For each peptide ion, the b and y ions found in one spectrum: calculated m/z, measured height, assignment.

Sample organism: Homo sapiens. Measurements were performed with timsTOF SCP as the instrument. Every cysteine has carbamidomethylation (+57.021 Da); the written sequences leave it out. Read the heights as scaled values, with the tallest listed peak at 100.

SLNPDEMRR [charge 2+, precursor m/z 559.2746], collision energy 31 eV
315.17	68	b(3)
331.22	71	y(2)
412.22	54	b(4)
462.26	47	y(3)
527.25	34	b(5)
591.30	38	y(4)
706.33	33	y(5)
787.33	63	b(7)
803.38	100	y(6)
917.43	65	y(7)
943.43	40	b(8)

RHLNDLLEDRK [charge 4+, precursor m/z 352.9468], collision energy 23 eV
294.17	36	b(2)
318.66	100	b(5)(2+)
407.25	76	b(3)
418.24	47	y(3)
444.74	56	y(7)(2+)
521.29	63	b(4)
547.28	62	y(4)
636.32	39	b(5)
660.37	62	y(5)
773.45	56	y(6)
888.48	54	y(7)

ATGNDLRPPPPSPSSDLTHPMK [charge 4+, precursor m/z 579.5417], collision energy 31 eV
307.16	43	y(5)(2+)
375.21	33	y(3)
413.21	100	b(8)(2+)
421.22	50	y(7)(2+)
461.74	59	b(9)(2+)
510.27	57	b(10)(2+)
512.26	36	y(4)
556.77	32	y(10)(2+)
613.31	55	y(5)
694.35	33	b(14)(2+)
726.40	48	y(6)
728.37	30	b(7)
825.42	17	b(8)
841.42	32	y(7)
922.47	5	b(9)
928.46	13	y(8)
1015.49	49	y(9)
1112.54	56	y(10)
1199.57	43	y(11)

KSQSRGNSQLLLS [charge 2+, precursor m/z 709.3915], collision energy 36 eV
431.22	85	b(4)
445.30	100	y(4)
573.36	79	y(5)
587.33	58	b(5)
644.35	59	b(6)
660.39	59	y(6)
758.39	59	b(7)
845.42	46	b(8)
973.48	69	b(9)
1086.57	80	b(10)
1199.65	9	b(11)

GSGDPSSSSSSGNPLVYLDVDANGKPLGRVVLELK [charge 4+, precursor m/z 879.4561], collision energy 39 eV
317.11	70	b(4)
501.19	81	b(6)
675.26	80	b(8)
747.46	62	y(14)(2+)
912.02	67	y(17)(2+)
993.38	90	b(12)
1050.10	100	y(19)(2+)
1099.63	67	y(20)(2+)
1107.42	60	b(13)

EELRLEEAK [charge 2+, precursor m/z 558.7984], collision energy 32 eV
218.15	53	y(2)
347.19	56	y(3)
372.18	43	b(3)
476.24	45	y(4)
528.28	38	b(4)
589.32	22	y(5)
641.36	48	b(5)
770.40	44	b(6)
858.50	36	y(7)
899.45	100	b(7)
970.48	54	b(8)

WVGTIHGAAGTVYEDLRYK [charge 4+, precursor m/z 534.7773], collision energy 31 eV
310.18	24	y(2)
466.28	32	y(3)
579.36	45	y(4)
657.84	4	y(11)(2+)
694.37	37	b(6)
694.39	100	y(5)
790.40	43	y(14)(2+)
823.43	35	y(6)
925.97	47	y(17)(2+)
986.49	68	y(7)

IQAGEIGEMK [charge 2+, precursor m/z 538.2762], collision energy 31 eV
242.15	44	b(2)
313.19	35	b(3)
407.20	45	y(3)
464.22	61	y(4)
577.30	47	y(5)
669.36	50	b(7)
706.34	30	y(6)
763.37	43	y(7)
798.40	47	b(8)
834.40	100	y(8)
929.44	36	b(9)
962.46	28	y(9)